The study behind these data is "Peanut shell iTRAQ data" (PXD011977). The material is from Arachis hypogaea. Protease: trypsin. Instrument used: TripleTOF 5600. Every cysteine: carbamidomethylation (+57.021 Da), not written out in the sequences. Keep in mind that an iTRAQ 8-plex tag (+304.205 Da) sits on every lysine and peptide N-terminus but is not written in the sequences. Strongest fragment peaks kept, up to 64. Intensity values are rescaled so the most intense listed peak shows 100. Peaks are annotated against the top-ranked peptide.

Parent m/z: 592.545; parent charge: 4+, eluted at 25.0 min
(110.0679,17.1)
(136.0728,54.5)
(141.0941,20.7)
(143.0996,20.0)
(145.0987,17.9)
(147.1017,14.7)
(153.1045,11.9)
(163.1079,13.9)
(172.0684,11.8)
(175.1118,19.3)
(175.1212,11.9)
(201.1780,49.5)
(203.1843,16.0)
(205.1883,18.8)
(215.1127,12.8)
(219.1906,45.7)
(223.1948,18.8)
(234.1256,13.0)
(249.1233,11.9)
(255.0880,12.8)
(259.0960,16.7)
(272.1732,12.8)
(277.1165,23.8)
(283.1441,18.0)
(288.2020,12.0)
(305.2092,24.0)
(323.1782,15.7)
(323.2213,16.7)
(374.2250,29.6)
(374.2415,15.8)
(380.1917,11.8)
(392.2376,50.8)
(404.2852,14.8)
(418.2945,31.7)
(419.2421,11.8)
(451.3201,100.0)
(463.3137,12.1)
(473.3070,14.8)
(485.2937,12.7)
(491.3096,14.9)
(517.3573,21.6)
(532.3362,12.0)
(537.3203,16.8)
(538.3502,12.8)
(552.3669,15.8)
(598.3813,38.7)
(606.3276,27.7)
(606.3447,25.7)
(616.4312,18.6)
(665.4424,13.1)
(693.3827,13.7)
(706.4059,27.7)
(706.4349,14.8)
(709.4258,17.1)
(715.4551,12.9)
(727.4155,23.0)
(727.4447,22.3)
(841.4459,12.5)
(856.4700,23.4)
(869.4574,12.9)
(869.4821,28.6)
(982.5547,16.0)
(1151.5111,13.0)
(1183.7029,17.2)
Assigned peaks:
y1: 451.3201
y2: 598.3813
y3: 727.4155
y4: 856.4700
b1: 392.2376
b2: 491.3096
b3: 606.3447
b4: 693.3827
b9: 1151.5111
y3-H2O: 709.4258
b2-H2O: 473.3070
a2: 463.3137
whole tag: 305.2092
Possible identities: {"SVDSDGDGNVNFEEFK": "near certain, 99%"}
PTMs: only the fixed ones; Formula: C88[13C]14H155N25[15N]2O37; Share of listed intensity explained: 28%; Bond coverage: 9 of 15; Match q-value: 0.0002; Neutral mass: 2366.151 Da